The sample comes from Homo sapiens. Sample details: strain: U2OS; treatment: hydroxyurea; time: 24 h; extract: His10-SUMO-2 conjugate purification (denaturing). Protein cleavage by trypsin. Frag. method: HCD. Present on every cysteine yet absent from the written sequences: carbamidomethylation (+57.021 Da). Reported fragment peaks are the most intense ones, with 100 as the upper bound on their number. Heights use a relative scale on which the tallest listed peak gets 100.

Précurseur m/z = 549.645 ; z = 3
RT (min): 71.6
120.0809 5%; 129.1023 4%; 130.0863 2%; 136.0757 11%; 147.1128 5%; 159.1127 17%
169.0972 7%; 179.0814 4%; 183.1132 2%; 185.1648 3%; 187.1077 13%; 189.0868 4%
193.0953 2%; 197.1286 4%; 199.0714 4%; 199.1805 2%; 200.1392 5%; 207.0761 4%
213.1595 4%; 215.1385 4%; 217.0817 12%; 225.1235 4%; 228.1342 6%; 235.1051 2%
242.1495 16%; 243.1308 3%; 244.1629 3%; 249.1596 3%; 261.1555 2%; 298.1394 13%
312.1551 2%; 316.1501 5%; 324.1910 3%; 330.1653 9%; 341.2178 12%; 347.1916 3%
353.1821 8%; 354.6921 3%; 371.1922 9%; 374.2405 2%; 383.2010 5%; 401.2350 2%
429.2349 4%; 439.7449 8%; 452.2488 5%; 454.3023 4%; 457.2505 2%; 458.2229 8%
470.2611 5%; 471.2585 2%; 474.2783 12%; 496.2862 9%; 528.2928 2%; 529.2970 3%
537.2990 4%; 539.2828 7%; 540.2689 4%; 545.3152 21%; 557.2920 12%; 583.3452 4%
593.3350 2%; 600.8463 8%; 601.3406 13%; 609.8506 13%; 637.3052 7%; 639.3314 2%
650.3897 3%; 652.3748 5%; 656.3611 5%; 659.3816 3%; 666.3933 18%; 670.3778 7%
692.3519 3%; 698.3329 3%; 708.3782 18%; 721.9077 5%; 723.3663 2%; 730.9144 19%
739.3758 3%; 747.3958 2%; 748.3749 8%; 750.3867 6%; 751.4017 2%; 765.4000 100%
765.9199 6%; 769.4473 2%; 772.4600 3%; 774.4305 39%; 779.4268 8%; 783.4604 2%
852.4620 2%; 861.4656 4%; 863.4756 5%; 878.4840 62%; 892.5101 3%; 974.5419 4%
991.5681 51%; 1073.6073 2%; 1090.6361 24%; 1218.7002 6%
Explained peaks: {"147.1128": "y1", "261.1555": "y2", "474.2783": "y4", "545.3152": "y5", "708.3782": "y6", "354.6921": "y6(2+)", "765.4000": "y7", "383.2010": "y7(2+)", "878.4840": "y8", "439.7449": "y8(2+)", "991.5681": "y9", "496.2862": "y9(2+)", "1090.6361": "y10", "1218.7002": "y11", "609.8506": "y11(2+)", "666.3933": "y12(2+)", "730.9144": "y13(2+)", "774.4305": "y14(2+)", "187.1077": "b2", "316.1501": "b3", "429.2349": "b4", "557.2920": "b5", "656.3611": "b6", "769.4473": "b7", "129.1023": "y1-H2O", "130.0863": "y1-NH3", "457.2505": "y4-NH3", "528.2928": "y5-NH3", "748.3749": "y7-NH3", "861.4656": "y8-NH3", "974.5419": "y9-NH3", "1073.6073": "y10-NH3", "601.3406": "y11-NH3(2+)", "721.9077": "y13-H2O(2+)", "765.9199": "y14-NH3(2+)", "169.0972": "b2-H2O", "298.1394": "b3-H2O", "539.2828": "b5-H2O", "540.2689": "b5-NH3", "639.3314": "b6-NH3", "159.1127": "a2", "529.2970": "a5", "185.1648": "int(VL-CO)", "189.0868": "int(SE-CO)", "199.0714": "int(SE-H2O)", "200.1392": "int(QV-CO)", "213.1595": "int(VL)", "217.0817": "int(SE)", "228.1342": "int(QV)", "242.1495": "int(LQ)", "312.1551": "int(SEL-H2O)", "330.1653": "int(SEL)", "341.2178": "int(LQV)", "353.1821": "int(ELQ-H2O)", "371.1922": "int(ELQ)", "454.3023": "int(LQVL)", "458.2229": "int(SELQ)", "470.2611": "int(ELQV)", "136.0757": "imm. Y"}
Candidate: VSELQVLLGYAGRNK (prob. 99%)
Matched intensity: 82% | Cleavages seen: 13 of 14 | From protein: E3 SUMO-protein ligase PIAS1 (PIAS1, O75925) | Protein's organism: Homo sapiens | Neutral mass: 1645.913 Da | Residues whose order the peaks leave open: G12-R13